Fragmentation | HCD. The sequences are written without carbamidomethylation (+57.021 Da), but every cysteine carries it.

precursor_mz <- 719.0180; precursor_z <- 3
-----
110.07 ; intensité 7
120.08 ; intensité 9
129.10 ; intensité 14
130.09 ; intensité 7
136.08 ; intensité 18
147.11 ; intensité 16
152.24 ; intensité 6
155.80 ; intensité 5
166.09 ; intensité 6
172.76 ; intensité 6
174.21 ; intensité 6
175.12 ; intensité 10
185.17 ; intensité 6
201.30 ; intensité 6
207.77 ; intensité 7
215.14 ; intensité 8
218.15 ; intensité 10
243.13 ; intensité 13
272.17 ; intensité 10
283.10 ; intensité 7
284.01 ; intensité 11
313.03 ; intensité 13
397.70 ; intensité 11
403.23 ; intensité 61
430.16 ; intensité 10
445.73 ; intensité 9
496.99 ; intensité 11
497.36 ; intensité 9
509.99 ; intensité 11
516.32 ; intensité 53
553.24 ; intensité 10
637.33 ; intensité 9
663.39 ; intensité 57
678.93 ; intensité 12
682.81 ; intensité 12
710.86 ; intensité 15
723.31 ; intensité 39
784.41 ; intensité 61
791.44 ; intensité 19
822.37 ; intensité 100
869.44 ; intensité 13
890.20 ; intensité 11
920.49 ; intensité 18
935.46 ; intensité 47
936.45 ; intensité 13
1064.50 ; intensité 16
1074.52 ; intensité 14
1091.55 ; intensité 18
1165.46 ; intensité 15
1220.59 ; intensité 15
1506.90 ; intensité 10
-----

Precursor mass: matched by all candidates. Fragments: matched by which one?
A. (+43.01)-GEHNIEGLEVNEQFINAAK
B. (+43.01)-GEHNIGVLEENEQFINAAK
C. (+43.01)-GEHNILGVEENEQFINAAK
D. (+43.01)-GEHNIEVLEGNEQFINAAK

Final answer: D, (+43.01)-GEHNIEVLEGNEQFINAAK. b and y ion matches: 9 for A, 8 for B, 8 for C and 14 for D.

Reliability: secure
Ions assigned:
110.07 → imm(H)
120.08 → imm(F)
129.10 → y1-H2O
130.09 → y1-NH3
147.11 → y1
215.14 → int IE-CO
218.15 → y2
243.13 → int IE
403.23 → y4
430.16 → int EGNE
516.32 → y5
663.39 → y6
682.81 → b12²⁺
723.31 → b6
791.44 → y7
822.37 → b7
920.49 → y8
935.46 → b8
1064.50 → b9
1074.52 → y10-NH3
1091.55 → y10
1220.59 → y11